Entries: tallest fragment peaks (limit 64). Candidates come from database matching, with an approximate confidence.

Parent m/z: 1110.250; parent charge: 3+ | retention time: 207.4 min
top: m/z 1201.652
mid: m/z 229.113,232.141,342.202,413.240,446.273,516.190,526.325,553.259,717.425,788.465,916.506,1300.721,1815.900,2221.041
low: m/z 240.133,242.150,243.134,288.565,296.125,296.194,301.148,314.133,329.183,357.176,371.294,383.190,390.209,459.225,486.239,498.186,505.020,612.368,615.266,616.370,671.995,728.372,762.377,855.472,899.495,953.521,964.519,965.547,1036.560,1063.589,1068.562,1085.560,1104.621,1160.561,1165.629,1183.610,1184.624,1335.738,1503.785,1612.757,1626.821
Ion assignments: y2 (232.141), int PSE-H2O (296.125), int PSE (314.133), b3 (342.202), b4 (413.240), y4 (446.273), b5 (526.325), int PSESDV (615.266), y6 (616.370), y7 (717.425), y8 (788.465), b8-H2O (855.472), y9-NH3 (899.495), y9 (916.506), b11-H2O (1068.562), y11 (1104.621), y12-NH3 (1184.624), y12 (1201.652), y13 (1300.721), y18 (1815.900)
Possible peptides:
  DILALLSM[Oxidation]GVGLGSGLPSESDVPSTQATAVTIGR 0.90
Mods: oxidation on M8; Bond coverage: 13 of 33; Taxon: Schistosoma mansoni

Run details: organism=Schistosoma mansoni. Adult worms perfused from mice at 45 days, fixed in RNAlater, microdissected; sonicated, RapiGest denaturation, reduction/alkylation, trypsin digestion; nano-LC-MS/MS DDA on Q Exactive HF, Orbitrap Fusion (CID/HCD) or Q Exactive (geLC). Sample details: material: male head; time: adult, 45 days after mouse infection; sex: male. The digest was prepared with trypsin.